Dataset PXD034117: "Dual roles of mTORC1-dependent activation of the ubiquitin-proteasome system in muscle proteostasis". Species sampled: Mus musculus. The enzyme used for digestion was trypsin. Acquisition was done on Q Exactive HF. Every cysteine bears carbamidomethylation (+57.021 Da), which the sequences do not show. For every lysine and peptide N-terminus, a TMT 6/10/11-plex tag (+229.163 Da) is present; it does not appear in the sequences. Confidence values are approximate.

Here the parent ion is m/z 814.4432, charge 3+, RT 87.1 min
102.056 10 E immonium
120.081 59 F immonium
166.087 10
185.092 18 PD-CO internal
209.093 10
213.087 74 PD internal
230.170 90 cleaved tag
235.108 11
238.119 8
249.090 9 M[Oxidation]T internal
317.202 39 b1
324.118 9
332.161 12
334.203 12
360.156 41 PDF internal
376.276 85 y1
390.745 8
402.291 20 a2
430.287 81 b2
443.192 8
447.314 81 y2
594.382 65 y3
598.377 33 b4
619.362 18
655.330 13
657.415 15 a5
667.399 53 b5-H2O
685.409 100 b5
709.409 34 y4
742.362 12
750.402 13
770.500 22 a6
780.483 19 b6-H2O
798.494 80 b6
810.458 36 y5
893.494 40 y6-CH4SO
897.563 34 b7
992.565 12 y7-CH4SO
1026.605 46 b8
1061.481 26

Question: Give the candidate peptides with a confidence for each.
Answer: SLPASLVEPDFVM[Oxidation]TDFAK (99%)

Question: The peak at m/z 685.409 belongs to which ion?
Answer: The signal at m/z 685.409 corresponds to b5, namely the first 5 residues (SLPAS), charge 1+.

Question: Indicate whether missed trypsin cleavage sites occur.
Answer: None present.